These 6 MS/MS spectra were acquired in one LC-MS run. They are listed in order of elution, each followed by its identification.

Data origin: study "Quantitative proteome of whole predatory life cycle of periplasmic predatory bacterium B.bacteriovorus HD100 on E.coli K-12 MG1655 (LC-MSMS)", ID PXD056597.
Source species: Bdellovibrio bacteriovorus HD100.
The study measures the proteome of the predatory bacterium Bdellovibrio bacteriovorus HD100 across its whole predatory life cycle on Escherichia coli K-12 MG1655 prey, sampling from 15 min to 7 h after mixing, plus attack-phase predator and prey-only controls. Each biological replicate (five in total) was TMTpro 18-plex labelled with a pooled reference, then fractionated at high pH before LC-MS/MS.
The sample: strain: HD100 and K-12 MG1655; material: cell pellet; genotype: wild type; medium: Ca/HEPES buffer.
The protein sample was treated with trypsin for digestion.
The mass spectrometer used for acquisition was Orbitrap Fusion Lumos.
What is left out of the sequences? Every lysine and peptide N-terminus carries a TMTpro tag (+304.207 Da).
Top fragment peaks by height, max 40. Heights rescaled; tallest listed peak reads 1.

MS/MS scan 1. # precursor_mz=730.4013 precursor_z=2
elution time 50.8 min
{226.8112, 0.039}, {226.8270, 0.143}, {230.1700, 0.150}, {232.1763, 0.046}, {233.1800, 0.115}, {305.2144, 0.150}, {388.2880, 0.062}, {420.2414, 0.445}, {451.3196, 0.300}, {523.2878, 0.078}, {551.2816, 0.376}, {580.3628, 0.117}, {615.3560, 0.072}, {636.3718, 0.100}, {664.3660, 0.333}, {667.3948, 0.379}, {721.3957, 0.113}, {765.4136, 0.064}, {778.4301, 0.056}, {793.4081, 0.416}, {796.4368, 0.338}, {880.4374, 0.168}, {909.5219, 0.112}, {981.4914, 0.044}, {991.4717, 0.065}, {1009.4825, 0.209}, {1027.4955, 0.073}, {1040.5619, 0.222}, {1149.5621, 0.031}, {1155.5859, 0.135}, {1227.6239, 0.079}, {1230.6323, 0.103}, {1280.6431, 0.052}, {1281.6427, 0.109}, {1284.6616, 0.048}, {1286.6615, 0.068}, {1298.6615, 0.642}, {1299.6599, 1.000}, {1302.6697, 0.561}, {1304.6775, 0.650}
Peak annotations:
mz,ion
420.2414,b1
793.4081,b4
667.3948,y3
551.2816,b2
796.4368,y4
664.3660,b3
451.3196,y1
1040.5619,y6
1009.4825,b6
880.4374,b5
305.2144,intact tag
580.3628,y2
721.3957,prec-H2O²⁺
909.5219,y5
636.3718,a3
523.2878,a2
991.4717,b6-H2O
765.4136,a4
778.4301,y4-H2O
981.4914,a6
Peptide call: DMIESEK
P(correct): 99%
Explained intensity: 49%; Source protein: Uncharacterized protein (Bd0498, Q6MQH0); Order not shown by the fragments: none

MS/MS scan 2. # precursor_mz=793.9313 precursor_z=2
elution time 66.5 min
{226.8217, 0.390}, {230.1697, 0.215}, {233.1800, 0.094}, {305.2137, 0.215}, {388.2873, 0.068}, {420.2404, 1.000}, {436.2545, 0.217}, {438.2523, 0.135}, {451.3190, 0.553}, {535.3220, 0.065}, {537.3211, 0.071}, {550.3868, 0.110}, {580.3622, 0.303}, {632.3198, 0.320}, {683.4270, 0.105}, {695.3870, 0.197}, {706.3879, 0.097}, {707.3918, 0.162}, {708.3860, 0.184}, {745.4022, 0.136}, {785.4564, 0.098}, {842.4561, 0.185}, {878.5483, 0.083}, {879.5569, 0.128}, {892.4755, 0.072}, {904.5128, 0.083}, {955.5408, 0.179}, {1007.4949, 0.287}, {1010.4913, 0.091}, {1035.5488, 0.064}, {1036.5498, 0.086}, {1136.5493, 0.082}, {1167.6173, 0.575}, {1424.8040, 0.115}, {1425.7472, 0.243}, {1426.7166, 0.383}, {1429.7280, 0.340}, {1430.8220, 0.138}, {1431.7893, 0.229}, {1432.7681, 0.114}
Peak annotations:
mz,ion
420.2404,b1
1167.6173,y7
451.3190,y1
632.3198,b3
580.3622,y2
1007.4949,b6
305.2137,intact tag
695.3870,y3
842.4561,y4
955.5408,y5
745.4022,b4
1136.5493,b7
892.4755,b5
Peptide call: DPDIFDEK
P(correct): 99%
Explained intensity: 50%; Source protein: Uncharacterized protein (Bd1956, Q6MLQ1); Order not shown by the fragments: P2-D3

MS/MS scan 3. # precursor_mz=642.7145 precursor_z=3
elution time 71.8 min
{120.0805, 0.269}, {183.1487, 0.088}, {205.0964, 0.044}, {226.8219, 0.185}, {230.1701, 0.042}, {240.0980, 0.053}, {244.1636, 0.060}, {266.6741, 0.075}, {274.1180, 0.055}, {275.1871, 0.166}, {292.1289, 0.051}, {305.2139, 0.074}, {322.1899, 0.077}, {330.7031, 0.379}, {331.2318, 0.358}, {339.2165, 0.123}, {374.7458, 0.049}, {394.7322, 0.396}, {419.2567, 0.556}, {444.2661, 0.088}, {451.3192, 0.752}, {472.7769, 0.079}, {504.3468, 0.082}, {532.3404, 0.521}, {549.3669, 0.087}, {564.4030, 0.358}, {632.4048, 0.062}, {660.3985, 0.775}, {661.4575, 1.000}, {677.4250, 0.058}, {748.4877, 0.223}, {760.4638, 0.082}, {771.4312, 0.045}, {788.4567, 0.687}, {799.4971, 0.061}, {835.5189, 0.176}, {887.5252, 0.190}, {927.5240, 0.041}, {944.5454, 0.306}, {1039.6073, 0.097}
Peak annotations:
mz,ion
661.4575,y3
660.3985,b3
451.3192,y1
788.4567,b4
419.2567,b1
532.3404,b2
331.2318,y3²⁺
564.4030,y2
944.5454,b6
120.0805,imm. F
748.4877,y4
887.5252,b5
835.5189,y5
1039.6073,y7
760.4638,a4
504.3468,a2
305.2139,intact tag
632.4048,a3
274.1180,GFS-H2O internal
292.1289,GFS internal
374.7458,y4²⁺
771.4312,b4-NH3
205.0964,GF internal
927.5240,b6-NH3
Peptide call: NLQQVGFSSPLK
P(correct): 99%
Explained intensity: 77%; Source protein: Type 2 DNA topoisomerase 6 subunit B (top6B, Q6MJB6); Order not shown by the fragments: none

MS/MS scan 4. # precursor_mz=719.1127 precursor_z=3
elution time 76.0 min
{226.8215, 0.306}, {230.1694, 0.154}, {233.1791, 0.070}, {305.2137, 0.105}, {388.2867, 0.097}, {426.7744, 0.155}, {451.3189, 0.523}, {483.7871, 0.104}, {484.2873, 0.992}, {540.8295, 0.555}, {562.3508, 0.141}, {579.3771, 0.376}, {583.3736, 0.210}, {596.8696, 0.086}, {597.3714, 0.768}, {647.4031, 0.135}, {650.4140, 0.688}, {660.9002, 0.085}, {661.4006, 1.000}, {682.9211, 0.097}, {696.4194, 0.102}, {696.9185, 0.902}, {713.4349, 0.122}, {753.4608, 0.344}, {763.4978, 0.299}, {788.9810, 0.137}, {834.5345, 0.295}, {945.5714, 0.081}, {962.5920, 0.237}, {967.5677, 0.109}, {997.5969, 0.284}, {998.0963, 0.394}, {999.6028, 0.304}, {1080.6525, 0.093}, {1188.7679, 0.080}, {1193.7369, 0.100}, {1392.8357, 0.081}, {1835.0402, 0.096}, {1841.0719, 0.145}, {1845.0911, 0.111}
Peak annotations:
mz,ion
661.4006,b6²⁺
484.2873,b3²⁺
696.9185,b7²⁺
597.3714,b5²⁺
650.4140,y3
540.8295,b4²⁺
451.3189,y1
579.3771,y2
753.4608,b8²⁺
763.4978,y4
834.5345,y5
962.5920,y6
426.7744,b2²⁺
562.3508,y2-NH3
788.9810,b9²⁺
713.4349,prec-NH3³⁺
967.5677,b3
305.2137,intact tag
1193.7369,b5
1080.6525,b4
1392.8357,b7
945.5714,y6-NH3
1188.7679,y8
Peptide call: KDDLIQALAQK
P(correct): 99%
Explained intensity: 75%; Source protein: Xaa-Pro aminopeptidase (pepP, Q6MR92); Order not shown by the fragments: K1-D2

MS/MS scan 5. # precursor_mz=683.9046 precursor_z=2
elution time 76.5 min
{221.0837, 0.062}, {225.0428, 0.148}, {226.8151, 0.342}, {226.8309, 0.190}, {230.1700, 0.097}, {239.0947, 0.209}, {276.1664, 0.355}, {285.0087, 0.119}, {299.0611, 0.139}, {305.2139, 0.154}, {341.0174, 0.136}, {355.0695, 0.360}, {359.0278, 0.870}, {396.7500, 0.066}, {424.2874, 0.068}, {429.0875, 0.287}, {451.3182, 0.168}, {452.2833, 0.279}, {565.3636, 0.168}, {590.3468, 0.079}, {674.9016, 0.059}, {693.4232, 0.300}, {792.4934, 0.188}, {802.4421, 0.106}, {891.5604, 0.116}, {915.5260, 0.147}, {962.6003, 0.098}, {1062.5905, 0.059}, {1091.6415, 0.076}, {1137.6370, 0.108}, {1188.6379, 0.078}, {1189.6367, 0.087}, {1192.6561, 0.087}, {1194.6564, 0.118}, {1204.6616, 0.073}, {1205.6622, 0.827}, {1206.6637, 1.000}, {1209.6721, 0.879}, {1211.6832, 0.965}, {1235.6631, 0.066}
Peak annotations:
mz,ion
276.1664,y2
693.4232,b3
452.2833,b1
792.4934,b4
565.3636,b2
305.2139,intact tag
915.5260,y8
891.5604,b5
802.4421,y7
962.6003,b6
1091.6415,b7
424.2874,a1
674.9016,prec-H2O²⁺
Peptide call: FLQVVAETR
P(correct): 99%
Explained intensity: 22%; Source protein: Glutathione-regulated K+ efflux antiporter (Bd0658, Q6MQ29); Order not shown by the fragments: T8-R9

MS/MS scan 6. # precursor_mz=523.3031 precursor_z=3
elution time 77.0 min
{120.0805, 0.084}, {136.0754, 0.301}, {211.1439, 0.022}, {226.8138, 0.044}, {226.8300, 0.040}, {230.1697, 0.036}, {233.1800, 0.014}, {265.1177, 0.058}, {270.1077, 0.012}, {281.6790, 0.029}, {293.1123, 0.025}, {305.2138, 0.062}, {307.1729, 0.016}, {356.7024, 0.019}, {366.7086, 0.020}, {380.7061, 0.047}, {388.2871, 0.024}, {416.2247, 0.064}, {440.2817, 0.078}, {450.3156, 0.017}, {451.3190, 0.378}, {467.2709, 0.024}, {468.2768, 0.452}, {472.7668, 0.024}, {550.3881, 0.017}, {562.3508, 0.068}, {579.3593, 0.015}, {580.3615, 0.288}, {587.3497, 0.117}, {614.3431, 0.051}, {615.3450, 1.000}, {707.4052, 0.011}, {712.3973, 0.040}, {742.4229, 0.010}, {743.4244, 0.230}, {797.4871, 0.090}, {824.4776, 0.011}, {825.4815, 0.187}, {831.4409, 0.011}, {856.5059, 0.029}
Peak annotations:
mz,ion
615.3450,b2
468.2768,b1
451.3190,y1
136.0754,imm. Y
580.3615,y2
743.4244,y3
825.4815,b4
587.3497,a2
797.4871,a4
120.0805,imm. F
440.2817,a1
562.3508,y2-H2O
305.2138,intact tag
265.1177,YE-CO internal
712.3973,b3
856.5059,y4
281.6790,y2-H2O²⁺
293.1123,YE internal
211.1439,PL internal
Peptide call: YFPLYEK
P(correct): 99%
Explained intensity: 87%; Source protein: Fumarate hydratase class I (fumB, Q6ML67); Order not shown by the fragments: none